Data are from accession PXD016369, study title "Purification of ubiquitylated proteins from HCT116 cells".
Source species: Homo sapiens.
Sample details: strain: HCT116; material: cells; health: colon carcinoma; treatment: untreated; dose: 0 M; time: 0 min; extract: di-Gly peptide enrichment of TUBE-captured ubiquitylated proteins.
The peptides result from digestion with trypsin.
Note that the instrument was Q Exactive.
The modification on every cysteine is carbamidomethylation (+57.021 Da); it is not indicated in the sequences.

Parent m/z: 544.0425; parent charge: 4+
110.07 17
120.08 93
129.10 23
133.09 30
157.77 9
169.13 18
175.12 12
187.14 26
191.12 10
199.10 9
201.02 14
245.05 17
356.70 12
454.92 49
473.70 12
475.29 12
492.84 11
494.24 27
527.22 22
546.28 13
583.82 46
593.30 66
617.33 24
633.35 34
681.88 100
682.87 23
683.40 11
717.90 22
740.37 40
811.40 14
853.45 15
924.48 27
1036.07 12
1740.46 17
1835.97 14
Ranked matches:
1. VAHADVFAPVK[GG]AHVAELER (99%)
Calculated mass: 2172.1440 Da | Precursor error: -1.4 ppm | Explained intensity: 64% | Backbone bonds with an ion: 11 of 18 | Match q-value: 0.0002 | Organism: Homo sapiens | Observed mass: 2172.141 Da
Ions assigned: [(175.12, "y1+"), (546.28, "y4+"), (617.33, "y5+"), (853.45, "y7+"), (924.48, "y8+"), (583.82, "y9++"), (633.35, "y10++"), (681.88, "y11++"), (454.92, "y11+++"), (494.24, "b5+"), (593.30, "b6+"), (740.37, "b7+"), (811.40, "b8+"), (110.07, "imm H"), (120.08, "imm F")]